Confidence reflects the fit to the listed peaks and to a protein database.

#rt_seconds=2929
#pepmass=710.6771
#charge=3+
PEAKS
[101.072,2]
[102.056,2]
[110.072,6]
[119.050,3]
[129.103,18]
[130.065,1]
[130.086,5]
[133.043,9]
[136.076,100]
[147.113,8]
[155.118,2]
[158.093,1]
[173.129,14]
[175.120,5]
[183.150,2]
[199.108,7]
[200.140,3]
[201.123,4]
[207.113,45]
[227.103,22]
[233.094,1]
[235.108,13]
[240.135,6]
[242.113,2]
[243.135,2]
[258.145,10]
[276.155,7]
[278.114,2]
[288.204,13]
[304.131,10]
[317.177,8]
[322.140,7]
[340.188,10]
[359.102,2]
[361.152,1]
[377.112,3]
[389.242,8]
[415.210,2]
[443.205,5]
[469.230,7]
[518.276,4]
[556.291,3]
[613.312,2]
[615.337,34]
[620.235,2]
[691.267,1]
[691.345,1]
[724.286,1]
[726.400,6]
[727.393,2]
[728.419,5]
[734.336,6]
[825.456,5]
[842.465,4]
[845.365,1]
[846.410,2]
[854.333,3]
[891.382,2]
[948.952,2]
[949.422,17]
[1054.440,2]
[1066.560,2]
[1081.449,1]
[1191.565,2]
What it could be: {"AYSLC[+57.0215]SEKDAYNLPEIEK": "very strong"}
Elemental formula: C93H144N22O33S
Calculated monoisotopic mass: 2128.9987 Da
Mass error: +5.1 ppm
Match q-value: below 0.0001
Protein match: ATP-dependent RNA helicase RhlB (Modular protein) (FUT82_12175, A0A0B7GRH9)
Protein positions: 343-360
Precursor neutral mass: 2129.009 Da
Fragment assignments:
| m/z | ion |
|---|---|
| 102.056 | imm(E) |
| 129.103 | y(1)-H2O+ |
| 130.086 | y(1)-NH3+ |
| 133.043 | imm(C(cam)) |
| 136.076 | imm(Y) |
| 147.113 | y(1)+ |
| 173.129 | internal SL-CO |
| 199.108 | internal PE-CO |
| 201.123 | internal SL |
| 207.113 | a(2)+ |
| 227.103 | internal PE |
| 235.108 | b(2)+ |
| 243.135 | internal EI |
| 258.145 | y(2)-H2O+ |
| 276.155 | y(2)+ |
| 278.114 | internal YN |
| 304.131 | b(3)-H2O+ |
| 322.140 | b(3)+ |
| 340.188 | internal LPE |
| 359.102 | internal C[+57.0215]SE-H2O |
| 361.152 | internal SLC[+57.0215] |
| 377.112 | internal C[+57.0215]SE |
| 389.242 | y(3)+ |
| 469.230 | internal PEIE |
| 518.276 | y(4)+ |
| 615.337 | y(5)+ |
| 728.419 | y(6)+ |
| 842.465 | y(7)+ |
| 1054.440 | b(9)+ |
Another precursor seems to contribute: AAYHIGIVTGTVSQSEDDLR/3 at m/z 711.36, with y(1)+ 175.120, y(2)+ 288.204, b(4)+ 443.205, b(5)+ 556.291, b(6)+ 613.312, y(6)+ 734.336, y(8)+ 949.422

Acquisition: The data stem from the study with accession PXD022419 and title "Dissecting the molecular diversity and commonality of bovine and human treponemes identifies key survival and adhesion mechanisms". Recorded for this sample: material: cell pellet. Proteins were subjected to digestion with trypsin. Note that the instrument was Q Exactive.